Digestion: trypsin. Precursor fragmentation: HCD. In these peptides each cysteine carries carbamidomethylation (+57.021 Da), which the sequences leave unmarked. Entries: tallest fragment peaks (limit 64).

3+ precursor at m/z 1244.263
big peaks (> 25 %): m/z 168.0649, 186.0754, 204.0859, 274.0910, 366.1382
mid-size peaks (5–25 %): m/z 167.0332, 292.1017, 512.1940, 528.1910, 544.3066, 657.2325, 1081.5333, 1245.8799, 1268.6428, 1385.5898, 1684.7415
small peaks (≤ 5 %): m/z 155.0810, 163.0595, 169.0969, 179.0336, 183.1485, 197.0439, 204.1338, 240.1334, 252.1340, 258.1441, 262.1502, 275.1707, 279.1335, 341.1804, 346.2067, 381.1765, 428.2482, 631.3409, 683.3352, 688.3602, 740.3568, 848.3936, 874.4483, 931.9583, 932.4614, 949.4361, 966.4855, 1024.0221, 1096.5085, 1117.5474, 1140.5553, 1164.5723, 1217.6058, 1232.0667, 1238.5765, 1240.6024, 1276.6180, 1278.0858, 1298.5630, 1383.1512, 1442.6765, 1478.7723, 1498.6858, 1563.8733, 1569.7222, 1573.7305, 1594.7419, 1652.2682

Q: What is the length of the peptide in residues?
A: Residue count: 38.

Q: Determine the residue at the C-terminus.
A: Lysine (K).

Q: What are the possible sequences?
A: KEGITGPPADSSKPIGPDDAIDALSSDFTCGSPTAAGK, confident

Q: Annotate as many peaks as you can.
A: 544.3066 y6, 1385.5898 y14, 1081.5333 b22++, 1684.7415 y17, 1268.6428 b13, 966.4855 b10, 275.1707 y3, 1238.5765 precursor-NH3+++, 204.1338 y2, 1232.0667 y25++, 688.3602 y8, 1569.7222 y16, 932.4614 b19++ isotope, 1383.1512 y28++, 1498.6858 y15, 346.2067 y4, 1096.5085 y11, 1024.0221 b21++, 381.1765 internal PPAD, 1164.5723 b24-H2O++, 240.1334 b2-H2O, 1298.5630 y13, 341.1804 internal PTAA, 949.4361 y10, 428.2482 b4, 1140.5553 b12, 258.1441 b2, 1478.7723 b15, 252.1340 internal GPP, 631.3409 y7, 848.3936 y9, 931.9583 b19++, 1652.2682 y34++, 874.4483 b18++

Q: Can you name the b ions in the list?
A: b2, b4, b10, b12, b13, b15, b18, b19, b21 and b22.